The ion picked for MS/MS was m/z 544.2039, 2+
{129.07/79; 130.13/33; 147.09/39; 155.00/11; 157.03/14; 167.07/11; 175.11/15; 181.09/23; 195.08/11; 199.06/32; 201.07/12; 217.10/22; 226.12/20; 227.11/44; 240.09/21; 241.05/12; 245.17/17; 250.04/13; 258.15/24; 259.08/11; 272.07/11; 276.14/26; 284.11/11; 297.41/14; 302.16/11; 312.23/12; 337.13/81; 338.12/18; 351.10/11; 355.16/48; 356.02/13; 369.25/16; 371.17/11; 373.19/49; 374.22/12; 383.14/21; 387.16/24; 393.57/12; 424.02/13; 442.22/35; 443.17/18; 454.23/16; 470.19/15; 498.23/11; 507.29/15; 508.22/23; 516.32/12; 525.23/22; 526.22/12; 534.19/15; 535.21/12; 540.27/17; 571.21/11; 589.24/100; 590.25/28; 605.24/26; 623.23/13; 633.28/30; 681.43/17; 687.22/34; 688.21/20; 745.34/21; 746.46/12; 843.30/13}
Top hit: EDGVM[Oxidation]S[Phospho]PEK, probability 99%
Theoretical neutral mass: 1086.3941 Da; Precursor mass error: -0.7 ppm; Share of listed intensity explained: 43%; From protein: Reticulon-4 (Rtn4, Q99P72); Position in protein: 339-347; Species: Mus musculus; Residues whose order the peaks leave open: E1-D2
Peak labels: y(1)-18 = 129.07, y(1) = 147.09, a(2) = 217.10, b(2)-18 = 227.11, b(2) = 245.17, y(2)-18 = 258.15, y(2) = 276.14, b(3)-18 = 284.11, b(3) = 302.16, y(3) = 373.19, y(3)+i = 374.22, b(4)-18 = 383.14, y(4)-98 = 442.22, y(4) = 540.27, y(5)-98 = 589.24, y(5)-98+i = 590.25, y(5) = 687.22, y(7)-98 = 745.34, y(7)-98+i = 746.46, y(7) or b(8)-98 = 843.30

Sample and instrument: Sample: Mus musculus. Data acquired on Orbitrap Fusion Lumos. MS2 resolution: low (0.5 m/z tolerance).